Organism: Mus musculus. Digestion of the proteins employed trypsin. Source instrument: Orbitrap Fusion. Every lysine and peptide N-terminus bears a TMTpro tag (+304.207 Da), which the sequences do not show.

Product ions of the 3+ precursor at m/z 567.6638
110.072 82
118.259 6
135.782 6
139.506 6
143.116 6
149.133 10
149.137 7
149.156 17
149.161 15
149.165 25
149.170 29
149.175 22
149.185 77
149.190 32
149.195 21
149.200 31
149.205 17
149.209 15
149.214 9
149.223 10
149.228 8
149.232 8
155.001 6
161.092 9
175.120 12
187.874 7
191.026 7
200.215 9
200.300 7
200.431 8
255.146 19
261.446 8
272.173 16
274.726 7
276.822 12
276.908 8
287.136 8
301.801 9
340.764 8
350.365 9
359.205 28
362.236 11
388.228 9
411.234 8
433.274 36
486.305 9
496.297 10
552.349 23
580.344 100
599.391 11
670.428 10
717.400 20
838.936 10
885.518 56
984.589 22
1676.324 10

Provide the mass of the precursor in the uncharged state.
The value is 1699.970 Da, the product of (m/z − 1.00728) and 3.

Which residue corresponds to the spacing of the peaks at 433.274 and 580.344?
They sit 147.070 apart, and that matches phenylalanine (F) (residue mass 147.068).

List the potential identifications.
GAFHVSQAILTPR, 0.99

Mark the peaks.
110.072 (immonium H); 175.120 (y1); 255.146 (y2-NH3); 272.173 (y2); 287.136 (internal-SQA); 359.205 (b4^2); 362.236 (b1); 433.274 (b2); 486.305 (y4); 552.349 (a3); 580.344 (b3); 599.391 (y5); 670.428 (y6); 717.400 (b4); 885.518 (y8); 984.589 (y9)

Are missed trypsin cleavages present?
None present.

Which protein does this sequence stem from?
PI-PLC X domain-containing protein 2 (Plcxd2, B2RXA1), residues 258 to 270.

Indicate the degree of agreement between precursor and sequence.
The error is +0.1 ppm, given a calculated m/z of 567.6638.

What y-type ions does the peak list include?
y1, y2, y4, y5, y6, y8 and y9.